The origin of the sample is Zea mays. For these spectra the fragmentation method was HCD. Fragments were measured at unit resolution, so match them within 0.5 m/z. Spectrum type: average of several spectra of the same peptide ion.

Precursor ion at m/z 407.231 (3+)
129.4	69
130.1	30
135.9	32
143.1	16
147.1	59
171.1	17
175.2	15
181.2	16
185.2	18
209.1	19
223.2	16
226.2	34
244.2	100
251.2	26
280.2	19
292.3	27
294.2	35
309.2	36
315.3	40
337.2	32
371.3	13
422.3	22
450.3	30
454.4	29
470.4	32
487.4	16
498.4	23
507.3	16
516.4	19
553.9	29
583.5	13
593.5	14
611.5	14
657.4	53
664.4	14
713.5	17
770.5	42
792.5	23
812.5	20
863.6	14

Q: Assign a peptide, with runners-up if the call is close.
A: LGAAHLGLGDAPK
P(correct): 99%

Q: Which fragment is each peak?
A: {"a2": 143.1, "y1": 147.1, "b2": 171.1, "y2": 244.2, "y3": 315.3, "a5": 422.3, "b5": 450.3, "y9++": 454.4, "y5": 487.4, "y11-H2O++": 516.4, "y12++": 553.9, "y7": 657.4, "y8": 770.5}

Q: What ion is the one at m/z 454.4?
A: The peak at m/z 454.4 comes from y9++, that is, the last 9 residues (HLGLGDAPK), charge 2+.

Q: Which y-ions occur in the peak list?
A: y1, y2, y3, y5, y7, y8, y9 and y12.

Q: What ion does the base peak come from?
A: The m/z 244.2 peak is y2, meaning the last 2 residues (PK), charge 1+.